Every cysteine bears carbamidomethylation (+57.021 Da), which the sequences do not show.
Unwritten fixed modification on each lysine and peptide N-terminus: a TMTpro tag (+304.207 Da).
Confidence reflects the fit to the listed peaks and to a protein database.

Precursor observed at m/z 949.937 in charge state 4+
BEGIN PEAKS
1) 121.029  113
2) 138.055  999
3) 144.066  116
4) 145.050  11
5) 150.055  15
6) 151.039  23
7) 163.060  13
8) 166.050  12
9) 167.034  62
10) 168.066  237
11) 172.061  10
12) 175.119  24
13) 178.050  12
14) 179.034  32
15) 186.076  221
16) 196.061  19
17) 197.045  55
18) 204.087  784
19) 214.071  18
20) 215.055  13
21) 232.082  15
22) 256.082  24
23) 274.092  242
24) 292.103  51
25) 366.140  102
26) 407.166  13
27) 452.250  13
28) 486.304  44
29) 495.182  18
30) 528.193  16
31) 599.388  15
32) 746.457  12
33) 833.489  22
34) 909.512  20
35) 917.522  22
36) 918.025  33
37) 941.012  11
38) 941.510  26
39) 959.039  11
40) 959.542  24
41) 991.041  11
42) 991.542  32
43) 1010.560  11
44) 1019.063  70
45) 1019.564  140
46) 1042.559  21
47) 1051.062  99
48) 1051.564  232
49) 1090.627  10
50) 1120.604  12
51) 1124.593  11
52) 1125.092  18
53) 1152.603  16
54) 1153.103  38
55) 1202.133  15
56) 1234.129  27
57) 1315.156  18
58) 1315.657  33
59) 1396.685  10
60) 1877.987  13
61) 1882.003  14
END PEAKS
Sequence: no confident match
Measured neutral mass: 3795.719 Da

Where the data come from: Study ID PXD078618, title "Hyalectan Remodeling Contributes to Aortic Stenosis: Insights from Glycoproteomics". The origin of the sample is Homo sapiens. Experimental condition: material: aortic valve leaflet; extract: guanidine HCl extract, glycopeptide enriched (HILIC-Z); multiplexed groups: control valve, noncalcified and calcified regions of diseased valve, pooled reference. Enzymatic digestion was performed using trypsin. Fragmentation was carried out by HCD, with Orbitrap Ascend as the instrument.